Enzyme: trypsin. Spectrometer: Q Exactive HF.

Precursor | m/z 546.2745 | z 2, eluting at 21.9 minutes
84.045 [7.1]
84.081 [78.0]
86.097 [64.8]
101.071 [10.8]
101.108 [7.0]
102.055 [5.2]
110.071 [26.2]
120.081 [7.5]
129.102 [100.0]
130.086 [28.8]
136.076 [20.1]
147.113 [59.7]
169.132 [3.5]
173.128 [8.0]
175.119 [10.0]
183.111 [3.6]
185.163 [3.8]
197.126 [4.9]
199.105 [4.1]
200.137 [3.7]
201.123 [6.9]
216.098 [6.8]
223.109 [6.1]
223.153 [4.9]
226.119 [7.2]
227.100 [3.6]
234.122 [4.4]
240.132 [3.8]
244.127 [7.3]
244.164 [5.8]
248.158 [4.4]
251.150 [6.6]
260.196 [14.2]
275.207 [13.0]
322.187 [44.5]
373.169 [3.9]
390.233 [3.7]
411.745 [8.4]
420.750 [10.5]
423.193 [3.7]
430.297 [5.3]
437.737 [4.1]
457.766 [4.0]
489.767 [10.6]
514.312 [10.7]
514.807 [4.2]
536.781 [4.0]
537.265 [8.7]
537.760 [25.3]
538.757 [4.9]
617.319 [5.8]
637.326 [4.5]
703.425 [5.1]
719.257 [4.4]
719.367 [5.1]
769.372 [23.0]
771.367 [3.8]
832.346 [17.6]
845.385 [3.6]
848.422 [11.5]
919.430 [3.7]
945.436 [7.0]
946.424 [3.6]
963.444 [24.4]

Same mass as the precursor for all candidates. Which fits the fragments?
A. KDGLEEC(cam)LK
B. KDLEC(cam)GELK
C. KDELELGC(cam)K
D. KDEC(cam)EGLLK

It's D: KDEC(cam)EGLLK.

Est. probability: 0.99
Labelled peaks:
* 129.102 = y1-H2O
* 84.081 = K-NH3 immonium
* 86.097 = L/I immonium
* 147.113 = y1
* 130.086 = y1-NH3
* 537.760 = parent-NH3++
* 963.444 = y8
* 832.346 = b7
* 260.196 = y2
* 848.422 = y7
* 537.265 = parent-H2O++
* 244.127 = b2
* 226.119 = b2-H2O
* 84.045 = E-H2O immonium
* 945.436 = b8
* 101.108 = a1
* 430.297 = y4
* 102.055 = E immonium
* 719.367 = y6
* 719.257 = b6
* 373.169 = b3
* 227.100 = b2-NH3
* 946.424 = y8-NH3